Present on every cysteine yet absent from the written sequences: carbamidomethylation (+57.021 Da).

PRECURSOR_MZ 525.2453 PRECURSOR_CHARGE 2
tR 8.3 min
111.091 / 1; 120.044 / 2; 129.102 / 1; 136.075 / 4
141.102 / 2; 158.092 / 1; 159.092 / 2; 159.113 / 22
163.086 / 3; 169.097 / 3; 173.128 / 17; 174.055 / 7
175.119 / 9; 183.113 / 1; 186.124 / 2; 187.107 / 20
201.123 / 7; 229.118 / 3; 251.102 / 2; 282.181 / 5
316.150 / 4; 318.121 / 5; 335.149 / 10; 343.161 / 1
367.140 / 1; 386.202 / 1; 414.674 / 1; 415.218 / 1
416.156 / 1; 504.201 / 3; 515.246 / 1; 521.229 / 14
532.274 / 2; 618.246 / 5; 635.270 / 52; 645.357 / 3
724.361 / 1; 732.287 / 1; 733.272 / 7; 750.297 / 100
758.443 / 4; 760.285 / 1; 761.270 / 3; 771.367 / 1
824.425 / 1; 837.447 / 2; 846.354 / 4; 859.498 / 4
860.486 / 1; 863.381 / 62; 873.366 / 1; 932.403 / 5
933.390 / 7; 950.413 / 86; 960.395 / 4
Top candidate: VSIDNWCR
ID confidence: 0.99
Theoretical neutral mass: 1048.4760 Da
Precursor mass error: +0.0 ppm
Cleavages seen: 7 of 7
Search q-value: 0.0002
Measured neutral mass: 1048.476 Da
Matched peaks: 158.092 y1-NH3 | 159.092 immonium W | 159.113 a2 | 169.097 b2-H2O | 173.128 int(SI-CO) | 175.119 y1 | 183.113 int(SI-H2O) | 187.107 b2 | 201.123 int(SI) | 229.118 int(ID) | 282.181 b3-H2O | 316.150 int(SID) | 318.121 y2-NH3 | 335.149 y2 | 343.161 int(IDN) | 367.140 y5-NH3++ | 415.218 b4 | 416.156 int(DNW) | 504.201 y3-NH3 | 521.229 y3 | 618.246 y4-NH3 | 635.270 y4 | 732.287 y5-H2O | 733.272 y5-NH3 | 750.297 y5 | 846.354 y6-NH3 | 863.381 y6 | 932.403 y7-H2O | 933.390 y7-NH3 | 950.413 y7

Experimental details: Experimental condition: material: cells. The enzyme used for digestion was trypsin. Measured on Orbitrap Fusion Lumos.